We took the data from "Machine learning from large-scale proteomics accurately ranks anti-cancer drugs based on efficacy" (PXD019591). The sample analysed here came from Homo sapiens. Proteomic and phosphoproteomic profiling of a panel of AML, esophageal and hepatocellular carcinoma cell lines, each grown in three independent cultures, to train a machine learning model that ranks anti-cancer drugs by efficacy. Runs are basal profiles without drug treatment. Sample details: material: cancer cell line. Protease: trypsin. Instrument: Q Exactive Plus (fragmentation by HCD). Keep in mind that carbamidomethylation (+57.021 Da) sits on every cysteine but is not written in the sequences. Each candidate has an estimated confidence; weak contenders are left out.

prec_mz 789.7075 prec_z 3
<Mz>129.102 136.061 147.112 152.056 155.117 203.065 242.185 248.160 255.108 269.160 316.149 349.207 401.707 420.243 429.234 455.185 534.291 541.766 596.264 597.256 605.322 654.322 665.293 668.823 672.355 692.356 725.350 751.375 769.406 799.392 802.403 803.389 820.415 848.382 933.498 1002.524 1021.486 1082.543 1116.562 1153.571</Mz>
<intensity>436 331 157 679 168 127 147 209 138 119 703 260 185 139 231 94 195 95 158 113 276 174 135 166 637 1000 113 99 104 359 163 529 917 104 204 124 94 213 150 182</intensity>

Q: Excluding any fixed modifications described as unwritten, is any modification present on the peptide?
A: Yes, it is modified: phosphorylation on S13.

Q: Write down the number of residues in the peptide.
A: Residues: 22.

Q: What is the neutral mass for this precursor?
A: By the relation M = (m/z − 1.00728) × 3, M is 2366.101 Da.

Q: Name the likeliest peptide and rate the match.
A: SDILKDPPSEANS[Phospho]IQSANATTK
Probability: 0.99

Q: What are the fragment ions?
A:
m/z 129.10: y1-H2O
m/z 147.11: y1
m/z 203.07: b2
m/z 242.19: internal-LK
m/z 248.16: y2
m/z 316.15: b3
m/z 349.21: y3
m/z 401.71: y8-H2O^2+
m/z 420.24: y4
m/z 429.23: b4
m/z 534.29: y5
m/z 541.77: b10^2+
m/z 596.26: internal-PPSEAN
m/z 605.32: y6
m/z 668.82: b13-H3PO4^2+
m/z 672.36: b6
m/z 692.36: y7
m/z 769.41: b7
m/z 799.39: y16-H3PO4^2+
m/z 802.40: y8-H2O
m/z 803.39: y8-NH3
m/z 820.42: y8
m/z 848.38: y16^2+
m/z 933.50: y9
m/z 1002.52: y10-H3PO4
m/z 1082.54: b10
m/z 1116.56: y11-H3PO4
m/z 1153.57: b11

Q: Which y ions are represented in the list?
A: y1, y2, y3, y4, y5, y6, y7, y8, y9 and y16.

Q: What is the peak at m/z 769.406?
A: m/z 769.406 is assigned as b7, that is, the first 7 residues (SDILKDP), charge 1+.

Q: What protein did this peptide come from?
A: RING1 and YY1-binding protein (RYBP, Q8N488), residues 115 to 136.